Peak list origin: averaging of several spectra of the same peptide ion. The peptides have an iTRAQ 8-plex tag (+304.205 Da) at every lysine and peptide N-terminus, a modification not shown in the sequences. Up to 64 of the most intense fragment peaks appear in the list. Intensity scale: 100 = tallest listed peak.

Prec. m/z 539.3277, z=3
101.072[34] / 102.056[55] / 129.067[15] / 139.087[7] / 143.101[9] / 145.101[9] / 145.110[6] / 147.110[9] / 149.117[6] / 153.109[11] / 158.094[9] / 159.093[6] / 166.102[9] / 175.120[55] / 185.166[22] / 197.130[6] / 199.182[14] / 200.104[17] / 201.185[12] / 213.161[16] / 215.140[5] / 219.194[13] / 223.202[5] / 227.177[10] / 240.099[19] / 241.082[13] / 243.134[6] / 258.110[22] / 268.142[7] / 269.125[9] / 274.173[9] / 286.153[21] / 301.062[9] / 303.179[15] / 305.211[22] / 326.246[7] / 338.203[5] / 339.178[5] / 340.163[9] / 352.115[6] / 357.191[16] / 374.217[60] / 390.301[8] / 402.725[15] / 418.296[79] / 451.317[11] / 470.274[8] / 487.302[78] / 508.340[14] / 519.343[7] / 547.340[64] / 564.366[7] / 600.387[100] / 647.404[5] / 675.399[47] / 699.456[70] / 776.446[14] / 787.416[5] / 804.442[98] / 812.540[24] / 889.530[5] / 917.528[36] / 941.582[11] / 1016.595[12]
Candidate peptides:
1) LEQELVLLAQR: 99%
Modifications: only the fixed ones; Elemental formula: C65[13C]7H126N19[15N]O21; Bond coverage: 10 of 10; From protein: Endoribonuclease YicC (yicC, P23839); Protein positions: 201-211; Order not fixed by the main ion series: none
Fragment ions:
101.072[34] = imm(Q) / 102.056[55] = imm(E) / 129.067[15] = none / 139.087[7] = none / 143.101[9] = none / 145.101[9] = none / 145.110[6] = none / 147.110[9] = none / 149.117[6] = none / 153.109[11] = none / 158.094[9] = y1-NH3 / 159.093[6] = none / 166.102[9] = none / 175.120[55] = y1 / 185.166[22] = int(LV-CO) / 197.130[6] = none / 199.182[14] = int(LL-CO) / 200.104[17] = int(AQ) / 201.185[12] = none / 213.161[16] = int(LV) / 215.140[5] = int(EL-CO) / 219.194[13] = none / 223.202[5] = none / 227.177[10] = int(LL) / 240.099[19] = int(EQ-H2O) / 241.082[13] = none / 243.134[6] = int(EL) / 258.110[22] = int(EQ) / 268.142[7] = none / 269.125[9] = none / 274.173[9] = none / 286.153[21] = y2-NH3 / 301.062[9] = none / 303.179[15] = y2 / 305.211[22] = cleaved tag / 326.246[7] = int(LVL) / 338.203[5] = none / 339.178[5] = none / 340.163[9] = none / 352.115[6] = none / 357.191[16] = y3-NH3 / 374.217[60] = y3 / 390.301[8] = a1 / 402.725[15] = none / 418.296[79] = b1 / 451.317[11] = none / 470.274[8] = y4-NH3 / 487.302[78] = y4 / 508.340[14] = none / 519.343[7] = a2 / 547.340[64] = b2 / 564.366[7] = none / 600.387[100] = y5 / 647.404[5] = a3 / 675.399[47] = b3 / 699.456[70] = y6 / 776.446[14] = a4 / 787.416[5] = b4-NH3 / 804.442[98] = b4 / 812.540[24] = y7 / 889.530[5] = a5 / 917.528[36] = b5 / 941.582[11] = y8 / 1016.595[12] = b6

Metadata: Sampled organism(s): Escherichia coli. The experiment used HCD for fragmentation.